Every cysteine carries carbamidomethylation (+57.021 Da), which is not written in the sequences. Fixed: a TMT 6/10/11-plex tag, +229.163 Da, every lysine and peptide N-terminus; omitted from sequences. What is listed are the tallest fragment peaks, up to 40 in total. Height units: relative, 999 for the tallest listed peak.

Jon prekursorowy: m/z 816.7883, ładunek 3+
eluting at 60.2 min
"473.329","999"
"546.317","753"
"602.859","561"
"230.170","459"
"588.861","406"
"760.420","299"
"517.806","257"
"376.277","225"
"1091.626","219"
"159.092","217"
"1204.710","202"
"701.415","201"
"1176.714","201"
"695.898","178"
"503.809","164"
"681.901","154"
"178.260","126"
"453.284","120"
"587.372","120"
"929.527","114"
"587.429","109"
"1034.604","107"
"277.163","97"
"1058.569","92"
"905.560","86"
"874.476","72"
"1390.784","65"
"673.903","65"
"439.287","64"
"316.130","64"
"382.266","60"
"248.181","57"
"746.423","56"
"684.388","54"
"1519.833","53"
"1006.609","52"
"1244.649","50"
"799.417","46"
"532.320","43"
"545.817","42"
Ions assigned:
y1	376.28
y2	473.33
y3	587.37
y4	701.42
y6	929.53
y7	1058.57
y8	1244.65
b1	587.43
b4	905.56
b4++	453.28
b5	1034.60
b5++	517.81
b6	1091.63
b6++	546.32
b7	1204.71
b7++	602.86
b8	1390.78
b8++	695.90
b9	1519.83
b9++	760.42
b11++	874.48
y4-NH3	684.39
y5-NH3	799.42
a5	1006.61
a7	1176.71
internal WE	316.13
immonium W	159.09
cleaved tag	230.17
Leading candidate: KGFNEGLWEIDNNPK
Certainty: 99%
Modified residues: only the fixed ones
Precursor error: +0.5 ppm
Matched intensity: 82%
Backbone bonds with an ion: 11 of 14
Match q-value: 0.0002
Measured neutral mass: 2447.343 Da
Order not fixed by the main ion series: G2-N4, I10-D11

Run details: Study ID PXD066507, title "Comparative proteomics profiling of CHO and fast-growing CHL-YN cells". The specimen is from Cricetulus griseus. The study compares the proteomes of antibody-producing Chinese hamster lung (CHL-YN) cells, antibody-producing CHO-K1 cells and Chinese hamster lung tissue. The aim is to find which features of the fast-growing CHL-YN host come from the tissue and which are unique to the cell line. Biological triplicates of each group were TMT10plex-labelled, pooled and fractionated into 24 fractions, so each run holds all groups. Sample conditions: tmt channels: CHO-K1-IgG cells, CHL-YN-IgG cells, lung tissue (triplicates); fraction: 12. The protease used was trypsin. The measurements used Orbitrap Fusion Lumos as the mass spectrometer and HCD for fragmentation.